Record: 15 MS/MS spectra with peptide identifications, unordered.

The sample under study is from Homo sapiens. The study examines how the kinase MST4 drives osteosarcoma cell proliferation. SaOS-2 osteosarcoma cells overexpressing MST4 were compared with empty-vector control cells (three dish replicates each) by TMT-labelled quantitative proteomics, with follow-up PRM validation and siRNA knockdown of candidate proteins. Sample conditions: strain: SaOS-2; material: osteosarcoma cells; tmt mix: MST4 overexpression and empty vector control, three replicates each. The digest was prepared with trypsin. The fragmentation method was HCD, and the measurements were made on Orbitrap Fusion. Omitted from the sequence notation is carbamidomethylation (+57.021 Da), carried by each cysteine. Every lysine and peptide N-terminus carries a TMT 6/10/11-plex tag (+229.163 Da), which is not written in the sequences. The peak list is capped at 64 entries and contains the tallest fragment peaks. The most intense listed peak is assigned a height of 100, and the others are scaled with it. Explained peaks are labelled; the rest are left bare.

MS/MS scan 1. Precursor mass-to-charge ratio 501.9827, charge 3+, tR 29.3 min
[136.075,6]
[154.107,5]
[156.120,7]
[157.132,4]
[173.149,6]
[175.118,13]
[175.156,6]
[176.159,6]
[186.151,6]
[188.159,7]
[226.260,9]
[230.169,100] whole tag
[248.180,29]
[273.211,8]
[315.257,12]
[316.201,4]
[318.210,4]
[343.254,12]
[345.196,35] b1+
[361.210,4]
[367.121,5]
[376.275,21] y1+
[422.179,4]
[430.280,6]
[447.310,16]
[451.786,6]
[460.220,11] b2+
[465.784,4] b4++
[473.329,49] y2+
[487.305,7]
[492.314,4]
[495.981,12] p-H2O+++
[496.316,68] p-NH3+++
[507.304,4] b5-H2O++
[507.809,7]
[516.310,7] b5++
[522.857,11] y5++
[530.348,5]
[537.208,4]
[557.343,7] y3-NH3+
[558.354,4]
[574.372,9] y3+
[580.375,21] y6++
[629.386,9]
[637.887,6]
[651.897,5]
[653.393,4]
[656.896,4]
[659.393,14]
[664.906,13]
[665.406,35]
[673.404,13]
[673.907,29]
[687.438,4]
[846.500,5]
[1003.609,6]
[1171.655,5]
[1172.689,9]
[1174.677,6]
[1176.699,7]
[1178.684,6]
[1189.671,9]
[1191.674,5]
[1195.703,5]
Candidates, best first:
#1 DDKLTPK, probability 0.99
Intensity explained: 46%

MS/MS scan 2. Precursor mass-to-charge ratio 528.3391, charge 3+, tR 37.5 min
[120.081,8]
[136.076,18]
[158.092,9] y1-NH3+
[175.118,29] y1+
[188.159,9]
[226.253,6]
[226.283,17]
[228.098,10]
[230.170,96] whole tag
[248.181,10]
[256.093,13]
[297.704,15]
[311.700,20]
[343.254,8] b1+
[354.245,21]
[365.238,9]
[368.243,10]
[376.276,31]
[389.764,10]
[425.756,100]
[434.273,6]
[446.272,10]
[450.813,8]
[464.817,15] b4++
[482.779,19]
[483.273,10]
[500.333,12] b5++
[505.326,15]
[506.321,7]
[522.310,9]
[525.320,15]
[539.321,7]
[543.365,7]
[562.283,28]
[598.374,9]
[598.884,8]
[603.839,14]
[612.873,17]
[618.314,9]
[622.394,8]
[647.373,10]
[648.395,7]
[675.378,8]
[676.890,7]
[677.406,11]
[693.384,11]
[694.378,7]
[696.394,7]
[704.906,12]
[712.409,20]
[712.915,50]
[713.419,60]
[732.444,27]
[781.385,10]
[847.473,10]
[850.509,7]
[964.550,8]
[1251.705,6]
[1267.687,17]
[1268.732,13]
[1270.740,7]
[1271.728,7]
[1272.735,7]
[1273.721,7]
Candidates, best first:
#1 LKVEAPQALR, probability 0.90
Intensity explained: 17%

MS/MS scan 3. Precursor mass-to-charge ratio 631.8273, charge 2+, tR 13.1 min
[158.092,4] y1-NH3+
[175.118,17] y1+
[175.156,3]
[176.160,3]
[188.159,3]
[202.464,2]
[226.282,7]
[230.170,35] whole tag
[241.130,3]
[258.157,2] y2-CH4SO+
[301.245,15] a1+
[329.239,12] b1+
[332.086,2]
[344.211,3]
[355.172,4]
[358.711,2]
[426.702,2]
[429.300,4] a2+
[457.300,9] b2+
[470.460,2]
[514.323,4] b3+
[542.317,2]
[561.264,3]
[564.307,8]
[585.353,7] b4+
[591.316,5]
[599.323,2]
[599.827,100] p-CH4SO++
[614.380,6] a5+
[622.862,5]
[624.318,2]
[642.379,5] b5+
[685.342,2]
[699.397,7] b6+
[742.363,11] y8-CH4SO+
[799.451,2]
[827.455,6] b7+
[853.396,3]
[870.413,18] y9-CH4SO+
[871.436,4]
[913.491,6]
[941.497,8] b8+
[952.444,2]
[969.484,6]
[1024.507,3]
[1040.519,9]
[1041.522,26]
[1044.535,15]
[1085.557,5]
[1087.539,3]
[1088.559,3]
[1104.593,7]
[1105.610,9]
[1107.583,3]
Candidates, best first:
#1 VQGAGGQNM[Oxidation]R, probability 0.99
Intensity explained: 62%

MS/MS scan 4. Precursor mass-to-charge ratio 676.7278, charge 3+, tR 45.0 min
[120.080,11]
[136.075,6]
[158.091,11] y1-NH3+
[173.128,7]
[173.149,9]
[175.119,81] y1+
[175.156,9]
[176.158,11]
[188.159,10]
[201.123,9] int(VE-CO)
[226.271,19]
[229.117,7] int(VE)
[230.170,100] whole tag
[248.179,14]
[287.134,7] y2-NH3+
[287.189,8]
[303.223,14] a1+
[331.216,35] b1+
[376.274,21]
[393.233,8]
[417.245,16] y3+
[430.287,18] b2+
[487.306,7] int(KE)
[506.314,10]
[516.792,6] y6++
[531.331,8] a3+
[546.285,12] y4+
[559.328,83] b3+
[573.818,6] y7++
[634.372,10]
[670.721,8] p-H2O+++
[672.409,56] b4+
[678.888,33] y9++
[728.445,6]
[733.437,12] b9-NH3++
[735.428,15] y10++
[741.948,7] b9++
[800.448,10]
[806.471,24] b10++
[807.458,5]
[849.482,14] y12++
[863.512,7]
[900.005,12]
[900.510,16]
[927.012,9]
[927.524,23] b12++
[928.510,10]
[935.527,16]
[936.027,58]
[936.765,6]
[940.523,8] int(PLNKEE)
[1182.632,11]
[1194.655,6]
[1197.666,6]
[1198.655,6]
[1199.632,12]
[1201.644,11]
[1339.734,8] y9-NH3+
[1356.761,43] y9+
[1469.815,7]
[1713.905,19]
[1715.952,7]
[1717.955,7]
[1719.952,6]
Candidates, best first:
#1 TVELPLNKEEIER, probability 0.99
Intensity explained: 62%

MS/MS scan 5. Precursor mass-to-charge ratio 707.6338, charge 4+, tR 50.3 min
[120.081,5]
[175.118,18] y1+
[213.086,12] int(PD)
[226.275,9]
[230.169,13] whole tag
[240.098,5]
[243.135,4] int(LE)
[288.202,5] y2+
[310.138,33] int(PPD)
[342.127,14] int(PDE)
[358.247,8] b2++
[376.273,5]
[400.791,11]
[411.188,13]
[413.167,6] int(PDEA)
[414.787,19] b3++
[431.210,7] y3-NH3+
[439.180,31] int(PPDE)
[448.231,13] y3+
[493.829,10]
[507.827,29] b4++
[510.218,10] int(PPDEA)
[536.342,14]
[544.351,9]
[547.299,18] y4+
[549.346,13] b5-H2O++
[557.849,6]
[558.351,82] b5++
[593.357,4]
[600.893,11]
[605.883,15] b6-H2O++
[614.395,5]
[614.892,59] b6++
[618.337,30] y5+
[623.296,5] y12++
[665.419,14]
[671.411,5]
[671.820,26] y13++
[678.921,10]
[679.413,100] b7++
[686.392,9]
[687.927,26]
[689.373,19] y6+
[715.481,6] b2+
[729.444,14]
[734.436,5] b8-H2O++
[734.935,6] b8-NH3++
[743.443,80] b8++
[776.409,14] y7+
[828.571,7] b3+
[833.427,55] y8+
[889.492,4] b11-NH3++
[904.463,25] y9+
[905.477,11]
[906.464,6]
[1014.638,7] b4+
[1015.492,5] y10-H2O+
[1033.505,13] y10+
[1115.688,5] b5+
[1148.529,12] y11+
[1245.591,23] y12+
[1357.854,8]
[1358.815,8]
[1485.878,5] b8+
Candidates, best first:
#1 KQIWTLEQPPDEAGSAAVCLR, probability 0.99
Intensity explained: 80%

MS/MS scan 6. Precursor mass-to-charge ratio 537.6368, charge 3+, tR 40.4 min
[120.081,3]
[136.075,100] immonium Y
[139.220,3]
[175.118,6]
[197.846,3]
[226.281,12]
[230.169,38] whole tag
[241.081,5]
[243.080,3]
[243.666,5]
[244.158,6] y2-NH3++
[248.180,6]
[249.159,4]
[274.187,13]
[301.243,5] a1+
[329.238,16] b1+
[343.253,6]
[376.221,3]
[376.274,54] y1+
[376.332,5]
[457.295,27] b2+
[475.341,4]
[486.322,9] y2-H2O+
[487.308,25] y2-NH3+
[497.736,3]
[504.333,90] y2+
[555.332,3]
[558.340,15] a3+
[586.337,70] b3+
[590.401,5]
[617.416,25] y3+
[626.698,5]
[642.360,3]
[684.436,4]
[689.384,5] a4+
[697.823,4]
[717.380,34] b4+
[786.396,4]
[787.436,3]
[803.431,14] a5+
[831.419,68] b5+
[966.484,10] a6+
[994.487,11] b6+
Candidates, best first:
#1 VQEMNYIQK, probability 0.99
Intensity explained: 84%

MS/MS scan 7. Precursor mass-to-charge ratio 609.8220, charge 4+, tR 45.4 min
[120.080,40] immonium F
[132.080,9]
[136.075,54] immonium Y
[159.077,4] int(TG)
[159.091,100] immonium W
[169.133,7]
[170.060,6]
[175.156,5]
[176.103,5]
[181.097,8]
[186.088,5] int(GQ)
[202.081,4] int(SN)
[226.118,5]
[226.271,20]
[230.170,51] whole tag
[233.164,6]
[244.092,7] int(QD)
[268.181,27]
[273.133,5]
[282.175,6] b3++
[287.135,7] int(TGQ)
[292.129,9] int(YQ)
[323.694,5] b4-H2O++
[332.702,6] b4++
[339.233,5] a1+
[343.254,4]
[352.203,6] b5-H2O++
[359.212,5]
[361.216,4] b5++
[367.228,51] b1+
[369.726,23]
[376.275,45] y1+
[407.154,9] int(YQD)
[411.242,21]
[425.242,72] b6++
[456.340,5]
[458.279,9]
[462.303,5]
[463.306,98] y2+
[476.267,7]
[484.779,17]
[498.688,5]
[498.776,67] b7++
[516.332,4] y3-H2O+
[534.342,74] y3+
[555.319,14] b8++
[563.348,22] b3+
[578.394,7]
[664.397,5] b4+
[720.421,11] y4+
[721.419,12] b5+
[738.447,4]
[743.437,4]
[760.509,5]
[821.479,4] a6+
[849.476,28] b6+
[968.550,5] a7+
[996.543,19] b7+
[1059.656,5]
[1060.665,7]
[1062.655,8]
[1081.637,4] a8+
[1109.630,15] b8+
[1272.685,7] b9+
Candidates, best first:
#1 HPVTGQFLYQDSNWASK, probability 0.99
Intensity explained: 78%

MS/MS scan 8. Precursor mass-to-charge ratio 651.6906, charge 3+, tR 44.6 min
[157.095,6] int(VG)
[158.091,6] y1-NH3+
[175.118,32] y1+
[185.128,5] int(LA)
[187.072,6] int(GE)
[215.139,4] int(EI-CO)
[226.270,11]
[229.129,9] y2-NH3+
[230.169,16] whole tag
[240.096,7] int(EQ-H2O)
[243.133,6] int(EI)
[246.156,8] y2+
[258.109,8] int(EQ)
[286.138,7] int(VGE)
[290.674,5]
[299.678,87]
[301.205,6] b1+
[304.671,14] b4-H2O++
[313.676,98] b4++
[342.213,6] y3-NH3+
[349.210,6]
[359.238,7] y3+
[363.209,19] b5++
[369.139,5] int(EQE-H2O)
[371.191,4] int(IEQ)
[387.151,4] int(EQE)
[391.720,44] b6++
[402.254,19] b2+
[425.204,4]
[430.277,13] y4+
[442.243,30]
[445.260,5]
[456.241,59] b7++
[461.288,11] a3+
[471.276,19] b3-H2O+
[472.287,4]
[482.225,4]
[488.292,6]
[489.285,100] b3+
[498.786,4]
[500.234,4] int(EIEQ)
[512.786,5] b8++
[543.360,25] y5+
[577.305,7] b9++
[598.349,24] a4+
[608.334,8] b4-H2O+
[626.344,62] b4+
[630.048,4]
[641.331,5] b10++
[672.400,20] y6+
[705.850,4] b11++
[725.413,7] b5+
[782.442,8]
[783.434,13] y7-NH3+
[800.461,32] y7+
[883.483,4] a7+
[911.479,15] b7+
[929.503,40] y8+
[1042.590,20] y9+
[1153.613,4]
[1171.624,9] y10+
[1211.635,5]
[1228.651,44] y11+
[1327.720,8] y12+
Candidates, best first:
#1 ATSHVGEIEQELALAR, probability 0.99
Intensity explained: 83%

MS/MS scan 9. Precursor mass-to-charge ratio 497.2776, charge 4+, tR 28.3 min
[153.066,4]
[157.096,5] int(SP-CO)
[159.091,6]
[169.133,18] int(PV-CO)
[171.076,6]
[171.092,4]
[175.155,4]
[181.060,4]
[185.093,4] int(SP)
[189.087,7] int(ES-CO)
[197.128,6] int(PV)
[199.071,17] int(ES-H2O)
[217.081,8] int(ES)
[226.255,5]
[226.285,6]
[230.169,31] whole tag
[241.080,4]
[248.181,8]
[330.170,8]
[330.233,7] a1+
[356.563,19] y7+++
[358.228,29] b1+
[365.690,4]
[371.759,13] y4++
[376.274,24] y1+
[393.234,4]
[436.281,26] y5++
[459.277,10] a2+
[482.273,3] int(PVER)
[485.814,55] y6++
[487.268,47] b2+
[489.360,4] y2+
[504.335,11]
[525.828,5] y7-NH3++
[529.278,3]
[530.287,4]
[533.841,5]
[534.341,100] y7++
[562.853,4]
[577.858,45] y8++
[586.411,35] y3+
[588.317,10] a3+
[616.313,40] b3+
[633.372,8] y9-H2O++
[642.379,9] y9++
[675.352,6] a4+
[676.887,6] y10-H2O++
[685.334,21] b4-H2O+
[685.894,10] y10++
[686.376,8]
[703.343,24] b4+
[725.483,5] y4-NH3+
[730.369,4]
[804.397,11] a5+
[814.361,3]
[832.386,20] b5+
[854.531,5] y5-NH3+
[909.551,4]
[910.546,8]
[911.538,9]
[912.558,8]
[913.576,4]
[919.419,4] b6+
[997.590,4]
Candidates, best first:
#1 QEESESPVERPLK, probability 0.99
Intensity explained: 83%

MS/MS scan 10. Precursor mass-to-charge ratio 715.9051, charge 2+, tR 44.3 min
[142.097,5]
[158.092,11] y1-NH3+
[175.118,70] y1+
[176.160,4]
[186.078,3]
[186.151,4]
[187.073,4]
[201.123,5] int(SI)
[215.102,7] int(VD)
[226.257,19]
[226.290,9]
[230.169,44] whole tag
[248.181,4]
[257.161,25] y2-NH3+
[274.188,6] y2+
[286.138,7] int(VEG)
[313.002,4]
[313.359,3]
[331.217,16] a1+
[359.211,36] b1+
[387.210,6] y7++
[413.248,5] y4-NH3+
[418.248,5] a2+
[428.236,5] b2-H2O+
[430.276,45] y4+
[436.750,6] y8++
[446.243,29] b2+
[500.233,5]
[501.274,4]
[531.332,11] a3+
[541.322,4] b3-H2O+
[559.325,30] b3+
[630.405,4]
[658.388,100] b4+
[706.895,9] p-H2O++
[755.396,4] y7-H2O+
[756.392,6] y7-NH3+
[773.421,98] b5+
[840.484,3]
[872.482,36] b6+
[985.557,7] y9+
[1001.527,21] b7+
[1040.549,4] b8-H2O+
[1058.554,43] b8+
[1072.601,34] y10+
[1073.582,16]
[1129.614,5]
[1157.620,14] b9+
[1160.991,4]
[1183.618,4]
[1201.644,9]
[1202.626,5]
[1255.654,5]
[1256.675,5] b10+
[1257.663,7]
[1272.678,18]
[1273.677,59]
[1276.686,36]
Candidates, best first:
#1 ESIVDVEGVVR, probability 0.99
Intensity explained: 76%

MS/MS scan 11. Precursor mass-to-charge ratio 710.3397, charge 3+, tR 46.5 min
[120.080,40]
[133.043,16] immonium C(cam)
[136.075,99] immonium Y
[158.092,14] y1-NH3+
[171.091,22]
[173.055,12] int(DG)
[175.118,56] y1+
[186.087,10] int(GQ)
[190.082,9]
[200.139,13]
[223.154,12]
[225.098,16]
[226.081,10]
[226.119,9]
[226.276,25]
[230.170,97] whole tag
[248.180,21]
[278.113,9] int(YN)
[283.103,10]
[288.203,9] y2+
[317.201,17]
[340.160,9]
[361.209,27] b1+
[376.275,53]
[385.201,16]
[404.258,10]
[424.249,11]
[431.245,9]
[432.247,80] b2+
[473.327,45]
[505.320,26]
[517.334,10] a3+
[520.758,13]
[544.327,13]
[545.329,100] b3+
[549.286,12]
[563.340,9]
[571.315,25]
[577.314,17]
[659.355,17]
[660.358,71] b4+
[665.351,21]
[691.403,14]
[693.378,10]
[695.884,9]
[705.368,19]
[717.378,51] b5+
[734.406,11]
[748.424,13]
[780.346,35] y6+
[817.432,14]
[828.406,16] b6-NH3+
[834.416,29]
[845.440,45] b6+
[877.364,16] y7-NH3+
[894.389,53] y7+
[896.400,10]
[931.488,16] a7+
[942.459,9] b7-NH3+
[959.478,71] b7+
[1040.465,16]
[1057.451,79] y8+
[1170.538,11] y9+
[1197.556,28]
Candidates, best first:
#1 MALDGQNIYNACCTLR, probability 0.99
Intensity explained: 60%

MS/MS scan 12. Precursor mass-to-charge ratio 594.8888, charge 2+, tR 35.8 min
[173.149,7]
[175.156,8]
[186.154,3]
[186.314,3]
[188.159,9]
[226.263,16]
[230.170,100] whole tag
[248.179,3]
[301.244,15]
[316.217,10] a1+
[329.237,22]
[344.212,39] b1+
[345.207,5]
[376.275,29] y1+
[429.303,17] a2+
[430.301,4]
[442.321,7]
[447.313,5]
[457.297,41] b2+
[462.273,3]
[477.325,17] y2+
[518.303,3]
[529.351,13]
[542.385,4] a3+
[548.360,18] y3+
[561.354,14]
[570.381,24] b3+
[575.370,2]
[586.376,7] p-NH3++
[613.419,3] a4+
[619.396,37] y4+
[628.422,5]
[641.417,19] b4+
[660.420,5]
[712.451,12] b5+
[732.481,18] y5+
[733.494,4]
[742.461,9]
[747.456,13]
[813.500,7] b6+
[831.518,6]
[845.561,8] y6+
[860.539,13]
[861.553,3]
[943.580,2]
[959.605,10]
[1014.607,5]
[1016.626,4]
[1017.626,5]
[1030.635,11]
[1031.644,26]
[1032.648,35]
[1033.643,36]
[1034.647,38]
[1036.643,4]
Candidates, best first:
#1 NLIAATK, probability 0.99
Intensity explained: 52%

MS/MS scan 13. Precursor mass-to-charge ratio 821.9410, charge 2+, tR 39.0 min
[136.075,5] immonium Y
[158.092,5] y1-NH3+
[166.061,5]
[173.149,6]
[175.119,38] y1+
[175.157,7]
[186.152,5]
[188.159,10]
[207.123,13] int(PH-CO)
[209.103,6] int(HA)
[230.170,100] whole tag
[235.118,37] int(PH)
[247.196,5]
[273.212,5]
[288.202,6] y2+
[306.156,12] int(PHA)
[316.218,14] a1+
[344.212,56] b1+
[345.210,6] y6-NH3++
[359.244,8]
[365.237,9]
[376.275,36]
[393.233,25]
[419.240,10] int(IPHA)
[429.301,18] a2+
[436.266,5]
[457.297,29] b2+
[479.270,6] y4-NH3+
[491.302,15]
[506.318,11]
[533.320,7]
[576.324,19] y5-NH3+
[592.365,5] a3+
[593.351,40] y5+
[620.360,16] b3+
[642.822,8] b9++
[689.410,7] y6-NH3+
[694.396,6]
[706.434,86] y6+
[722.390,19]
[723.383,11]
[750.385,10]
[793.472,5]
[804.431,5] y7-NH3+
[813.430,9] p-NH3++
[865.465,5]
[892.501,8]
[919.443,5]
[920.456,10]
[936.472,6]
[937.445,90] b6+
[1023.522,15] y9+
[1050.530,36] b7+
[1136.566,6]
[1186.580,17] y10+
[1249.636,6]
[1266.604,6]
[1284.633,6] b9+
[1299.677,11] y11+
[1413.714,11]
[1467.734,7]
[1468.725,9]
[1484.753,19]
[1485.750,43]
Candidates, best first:
#1 NLYSDDIPHALR, probability 0.99
Intensity explained: 68%

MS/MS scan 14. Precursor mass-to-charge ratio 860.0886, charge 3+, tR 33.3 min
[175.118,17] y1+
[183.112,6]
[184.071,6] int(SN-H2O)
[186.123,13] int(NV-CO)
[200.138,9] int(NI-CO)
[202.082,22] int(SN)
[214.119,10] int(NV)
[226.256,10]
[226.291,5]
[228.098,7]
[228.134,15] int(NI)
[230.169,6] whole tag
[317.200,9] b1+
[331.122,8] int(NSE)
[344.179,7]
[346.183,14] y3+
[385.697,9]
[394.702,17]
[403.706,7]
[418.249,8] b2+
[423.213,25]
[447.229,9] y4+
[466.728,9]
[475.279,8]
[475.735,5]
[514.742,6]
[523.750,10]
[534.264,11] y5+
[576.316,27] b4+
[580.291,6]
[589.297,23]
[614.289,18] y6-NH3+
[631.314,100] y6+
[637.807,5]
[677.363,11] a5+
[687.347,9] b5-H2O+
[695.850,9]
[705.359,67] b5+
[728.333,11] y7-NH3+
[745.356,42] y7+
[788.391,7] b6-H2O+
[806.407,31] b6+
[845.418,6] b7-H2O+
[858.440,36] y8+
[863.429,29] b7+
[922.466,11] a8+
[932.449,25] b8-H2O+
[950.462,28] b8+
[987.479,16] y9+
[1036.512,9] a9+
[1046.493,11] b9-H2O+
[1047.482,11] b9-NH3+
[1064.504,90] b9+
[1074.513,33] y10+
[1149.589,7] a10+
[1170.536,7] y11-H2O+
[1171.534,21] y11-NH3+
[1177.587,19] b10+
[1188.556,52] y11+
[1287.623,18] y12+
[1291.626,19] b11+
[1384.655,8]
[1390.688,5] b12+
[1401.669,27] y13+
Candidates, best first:
#1 STGTETGSNINVNSELNPSTGNR, probability 0.99
Intensity explained: 84%

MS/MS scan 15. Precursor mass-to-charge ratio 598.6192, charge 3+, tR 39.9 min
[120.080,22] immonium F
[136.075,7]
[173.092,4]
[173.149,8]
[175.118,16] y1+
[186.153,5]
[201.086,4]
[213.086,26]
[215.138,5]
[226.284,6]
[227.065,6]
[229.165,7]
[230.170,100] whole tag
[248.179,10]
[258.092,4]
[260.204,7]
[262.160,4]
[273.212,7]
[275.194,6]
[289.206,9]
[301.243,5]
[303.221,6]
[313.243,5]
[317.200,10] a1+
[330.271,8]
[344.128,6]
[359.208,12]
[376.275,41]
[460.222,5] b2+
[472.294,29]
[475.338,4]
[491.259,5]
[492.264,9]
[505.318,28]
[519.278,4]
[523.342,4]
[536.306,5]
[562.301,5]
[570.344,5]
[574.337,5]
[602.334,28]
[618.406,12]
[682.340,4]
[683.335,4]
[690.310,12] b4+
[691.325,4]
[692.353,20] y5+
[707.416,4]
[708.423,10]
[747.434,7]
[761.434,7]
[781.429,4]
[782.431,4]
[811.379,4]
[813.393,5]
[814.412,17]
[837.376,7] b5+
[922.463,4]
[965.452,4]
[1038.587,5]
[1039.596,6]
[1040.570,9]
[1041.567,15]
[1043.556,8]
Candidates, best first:
#1 DDTEFQHPCFLR, probability 0.90
Intensity explained: 29%